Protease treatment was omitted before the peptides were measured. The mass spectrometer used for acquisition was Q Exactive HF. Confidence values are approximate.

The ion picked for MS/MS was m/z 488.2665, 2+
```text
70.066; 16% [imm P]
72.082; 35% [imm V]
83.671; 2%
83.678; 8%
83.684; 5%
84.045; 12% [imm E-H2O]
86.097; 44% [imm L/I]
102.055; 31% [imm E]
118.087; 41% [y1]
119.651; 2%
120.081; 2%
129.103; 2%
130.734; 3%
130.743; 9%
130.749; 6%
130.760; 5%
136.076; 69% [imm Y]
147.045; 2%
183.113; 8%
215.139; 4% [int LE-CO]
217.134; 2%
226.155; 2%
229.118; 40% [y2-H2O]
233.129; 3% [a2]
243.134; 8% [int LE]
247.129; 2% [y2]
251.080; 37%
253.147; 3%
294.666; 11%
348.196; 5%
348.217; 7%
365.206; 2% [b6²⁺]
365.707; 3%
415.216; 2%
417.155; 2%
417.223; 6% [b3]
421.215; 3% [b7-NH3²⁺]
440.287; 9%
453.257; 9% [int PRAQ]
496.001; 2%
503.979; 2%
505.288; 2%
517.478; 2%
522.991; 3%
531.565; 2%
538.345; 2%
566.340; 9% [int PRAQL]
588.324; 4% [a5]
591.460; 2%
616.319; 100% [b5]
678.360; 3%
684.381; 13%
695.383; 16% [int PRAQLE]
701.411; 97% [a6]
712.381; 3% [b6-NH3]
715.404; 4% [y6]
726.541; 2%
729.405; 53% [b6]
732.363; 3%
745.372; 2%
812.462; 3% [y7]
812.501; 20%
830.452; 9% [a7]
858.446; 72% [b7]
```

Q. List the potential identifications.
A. YPRAQLEV (0.99)